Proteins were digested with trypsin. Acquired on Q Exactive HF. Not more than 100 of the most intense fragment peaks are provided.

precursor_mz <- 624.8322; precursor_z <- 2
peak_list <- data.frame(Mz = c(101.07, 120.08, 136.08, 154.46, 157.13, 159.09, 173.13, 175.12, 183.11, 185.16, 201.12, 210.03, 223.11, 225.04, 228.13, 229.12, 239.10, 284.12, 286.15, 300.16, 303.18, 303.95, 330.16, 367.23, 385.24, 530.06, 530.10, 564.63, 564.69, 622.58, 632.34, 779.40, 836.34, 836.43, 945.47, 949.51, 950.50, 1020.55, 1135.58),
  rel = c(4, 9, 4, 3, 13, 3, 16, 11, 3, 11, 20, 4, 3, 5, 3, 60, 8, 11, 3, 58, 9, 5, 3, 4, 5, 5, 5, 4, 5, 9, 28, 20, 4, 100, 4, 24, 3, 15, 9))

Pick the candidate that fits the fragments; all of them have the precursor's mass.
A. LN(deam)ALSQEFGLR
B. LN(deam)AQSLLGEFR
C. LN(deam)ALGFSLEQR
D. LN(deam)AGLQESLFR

(C)
Matched b and y ions by option: 7 for A, 6 for B, 10 for C and 7 for D.

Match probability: 0.99
Peak labels:
175.12 y1
303.18 y2
632.34 y5
779.40 y6
836.43 y7
949.51 y8
1020.55 y9
1135.58 y10
229.12 b2
300.16 b3
286.15 y2-NH3
201.12 a2
330.16 internal SLE
101.07 imm Q
120.08 imm F